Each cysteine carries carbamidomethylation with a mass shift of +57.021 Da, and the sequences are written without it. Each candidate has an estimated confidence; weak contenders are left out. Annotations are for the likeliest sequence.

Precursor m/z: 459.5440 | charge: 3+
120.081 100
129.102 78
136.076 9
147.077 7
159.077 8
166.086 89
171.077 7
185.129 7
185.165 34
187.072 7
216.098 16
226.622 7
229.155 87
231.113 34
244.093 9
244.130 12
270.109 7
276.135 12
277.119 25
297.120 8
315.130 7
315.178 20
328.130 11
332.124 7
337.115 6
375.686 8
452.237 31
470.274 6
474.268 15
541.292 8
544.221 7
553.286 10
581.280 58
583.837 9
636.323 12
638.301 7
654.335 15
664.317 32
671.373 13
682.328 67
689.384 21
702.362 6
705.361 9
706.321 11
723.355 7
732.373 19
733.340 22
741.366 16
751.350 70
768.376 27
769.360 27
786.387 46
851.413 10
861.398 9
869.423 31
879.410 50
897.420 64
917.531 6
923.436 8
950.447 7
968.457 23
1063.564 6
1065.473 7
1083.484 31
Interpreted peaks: y1 +F at 166.086, b2 +TG at 159.077, b3 +R at 315.178, b4 +H at 452.237, b4 2+ at 226.622, b5 +E at 581.280, b6 +T at 682.328, b7 +S at 769.360, b8 +Q at 897.420, b9 +A at 968.457, b10 +D at 1083.484, y2-H2O at 276.135, y2-NH3 at 277.119, b6-H2O at 664.317, b7-H2O at 751.350, b8-H2O at 879.410, b9-H2O at 950.447, b10-H2O at 1065.473, a5 at 553.286, a6 at 654.335, a7 at 741.366, a8 at 869.423, int AD at 187.072, int SQ at 216.098, int DQ at 244.093, int QAD at 315.130, imm(F) at 120.081
Putative IDs:
1) TGRHETSQADQF - very high
Chemical formula: C56H85N19O22 | Precursor error: -1.1 ppm | Neutral mass: 1375.610 Da

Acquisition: The biological material was derived from Caenorhabditis elegans. Sample details: strain: syp-4::ha(ie29); gfp::cosa-1(meIs8); genotype: HA-tagged SYP-4, GFP-tagged COSA-1; material: meiotic nuclei from germline; time: young adult (48 hours after L1); medium: peptone-enriched nematode growth medium with E. coli OP50; treatment: bait: anti-HA antibody (SYP-4::HA); extract: anti-HA immunoprecipitation, in-gel digestion. Digestion: chymotrypsin.